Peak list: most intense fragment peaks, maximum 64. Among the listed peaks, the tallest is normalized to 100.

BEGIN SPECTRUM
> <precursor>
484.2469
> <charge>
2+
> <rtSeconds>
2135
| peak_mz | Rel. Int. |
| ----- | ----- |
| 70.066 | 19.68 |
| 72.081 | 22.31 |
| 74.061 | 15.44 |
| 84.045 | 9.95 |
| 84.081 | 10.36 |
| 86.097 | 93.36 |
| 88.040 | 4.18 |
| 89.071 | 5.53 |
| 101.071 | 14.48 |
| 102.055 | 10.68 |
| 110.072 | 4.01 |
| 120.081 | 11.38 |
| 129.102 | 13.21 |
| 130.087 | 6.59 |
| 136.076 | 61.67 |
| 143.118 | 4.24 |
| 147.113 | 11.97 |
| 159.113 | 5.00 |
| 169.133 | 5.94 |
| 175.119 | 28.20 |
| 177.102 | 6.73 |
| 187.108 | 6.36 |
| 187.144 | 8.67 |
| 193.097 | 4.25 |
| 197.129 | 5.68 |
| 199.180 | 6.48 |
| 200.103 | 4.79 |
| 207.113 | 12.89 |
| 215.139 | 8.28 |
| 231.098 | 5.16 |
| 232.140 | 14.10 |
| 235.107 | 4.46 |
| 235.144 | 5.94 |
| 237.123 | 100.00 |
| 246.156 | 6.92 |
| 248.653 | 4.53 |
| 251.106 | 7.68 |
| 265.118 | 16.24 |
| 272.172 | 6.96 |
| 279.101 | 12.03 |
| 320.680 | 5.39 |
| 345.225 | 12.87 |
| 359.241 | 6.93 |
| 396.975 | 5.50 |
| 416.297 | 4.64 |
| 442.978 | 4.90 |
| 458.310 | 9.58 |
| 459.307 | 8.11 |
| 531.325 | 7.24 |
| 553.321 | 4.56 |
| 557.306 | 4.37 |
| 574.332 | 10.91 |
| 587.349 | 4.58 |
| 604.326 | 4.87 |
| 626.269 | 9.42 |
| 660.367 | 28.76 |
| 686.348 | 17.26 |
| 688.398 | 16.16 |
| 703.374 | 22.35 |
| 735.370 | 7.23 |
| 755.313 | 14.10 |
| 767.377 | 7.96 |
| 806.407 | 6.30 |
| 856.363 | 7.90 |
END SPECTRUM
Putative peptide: TYEDLK[Carbamyl]R (fairly high, 85%); other (very low, 15%)
PTMs: carbamylation on K6; Chemical formula: C41H66N12O15; Theoretical neutral mass: 966.4771 Da; Matched intensity: 48%; Bond coverage: 4 of 6; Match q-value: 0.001; Protein match: Splicing factor 3A subunit 3 (SF3A3, Q12874); Protein positions: 491-497; Organism: Homo sapiens; Precursor neutral mass: 966.479 Da; Residues the ladder does not order: T1-Y2, L5-K6
Assignments: a2 237.123, imm L/I 86.097, imm Y 136.076, y1 175.119, y5 703.374, y5-NH3 686.348, b2 265.118, a1 74.061, y4 574.332, imm E 102.055, imm E-H2O 84.045, y3 459.307, y4-NH3 557.306, imm D 88.040

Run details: The sample analysed here came from Homo sapiens. Cleaved with trypsin. These are HCD spectra acquired on Q Exactive HF.